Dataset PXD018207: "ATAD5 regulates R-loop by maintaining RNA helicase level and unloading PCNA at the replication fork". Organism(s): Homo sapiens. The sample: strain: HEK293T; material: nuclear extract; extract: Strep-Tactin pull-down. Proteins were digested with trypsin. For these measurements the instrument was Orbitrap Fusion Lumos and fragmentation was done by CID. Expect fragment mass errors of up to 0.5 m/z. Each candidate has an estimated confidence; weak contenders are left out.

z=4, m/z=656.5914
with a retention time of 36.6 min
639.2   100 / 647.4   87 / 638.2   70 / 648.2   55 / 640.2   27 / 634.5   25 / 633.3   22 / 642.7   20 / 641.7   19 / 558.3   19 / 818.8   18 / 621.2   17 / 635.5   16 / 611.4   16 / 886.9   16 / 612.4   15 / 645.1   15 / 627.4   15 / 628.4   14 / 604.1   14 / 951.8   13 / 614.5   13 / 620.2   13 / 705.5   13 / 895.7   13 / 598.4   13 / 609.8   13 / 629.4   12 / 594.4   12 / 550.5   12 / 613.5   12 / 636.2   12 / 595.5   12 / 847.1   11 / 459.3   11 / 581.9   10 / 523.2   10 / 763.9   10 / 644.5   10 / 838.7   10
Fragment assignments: 459.3 = y4, 558.3 = y5 +V, 705.5 = y6 +F, 644.5 = b10^2, 838.7 = b13^2 +C(cam)VE, 895.7 = y15^2 or b14^2
Suggested sequence: (ac)-KYEEELSLRPC(cam)VENEFVALKK
Estimated probability: 0.60
Other possibilities: another sequence or form, probability 0.40